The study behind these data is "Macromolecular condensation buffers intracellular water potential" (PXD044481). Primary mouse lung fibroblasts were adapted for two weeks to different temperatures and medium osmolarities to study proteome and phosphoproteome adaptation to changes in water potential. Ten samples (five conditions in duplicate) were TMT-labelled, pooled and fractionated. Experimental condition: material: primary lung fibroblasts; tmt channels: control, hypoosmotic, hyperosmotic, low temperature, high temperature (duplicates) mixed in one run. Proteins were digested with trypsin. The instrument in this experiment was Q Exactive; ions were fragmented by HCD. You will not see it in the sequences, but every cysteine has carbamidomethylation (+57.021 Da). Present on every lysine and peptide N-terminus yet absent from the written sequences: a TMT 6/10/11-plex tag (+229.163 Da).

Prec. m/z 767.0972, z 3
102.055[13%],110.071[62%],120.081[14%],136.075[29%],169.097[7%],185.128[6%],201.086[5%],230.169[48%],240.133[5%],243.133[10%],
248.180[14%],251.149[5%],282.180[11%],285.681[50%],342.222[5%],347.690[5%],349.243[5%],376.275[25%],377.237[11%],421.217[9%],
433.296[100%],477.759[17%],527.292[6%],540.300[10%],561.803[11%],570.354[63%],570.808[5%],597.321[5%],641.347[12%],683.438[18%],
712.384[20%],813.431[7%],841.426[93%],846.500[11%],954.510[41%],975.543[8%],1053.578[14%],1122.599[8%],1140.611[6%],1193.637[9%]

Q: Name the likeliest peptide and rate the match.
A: FYTAEIVSALEYLHGK
Estimated probability: 99%

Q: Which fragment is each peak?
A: 102.055: immonium E, 110.071: immonium H, 120.081: immonium F, 136.075: immonium Y, 185.128: AL internal, 201.086: AE internal, 230.169: whole tag, 243.133: EI internal, 251.149: LH internal, 285.681: y3(2+), 342.222: y4(2+), 349.243: a1, 376.275: y1, 377.237: b1, 433.296: y2, 540.300: b2, 570.354: y3, 641.347: b3, 683.438: y4, 712.384: b4, 813.431: a5, 841.426: b5, 846.500: y5, 954.510: b6, 975.543: y6, 1053.578: b7, 1122.599: b8-18, 1140.611: b8, 1193.637: b9-18

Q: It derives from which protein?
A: 3-phosphoinositide-dependent protein kinase 1 (Pdpk1, Q9Z2A0), residues 187 to 202 (other genes whose proteins hold it: 1).

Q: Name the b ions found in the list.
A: b1, b2, b3, b4, b5, b6, b7 and b8.

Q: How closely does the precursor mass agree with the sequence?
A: theoretical_mz=767.0961; error=+1.4 ppm.

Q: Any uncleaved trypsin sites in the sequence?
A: Count: 0.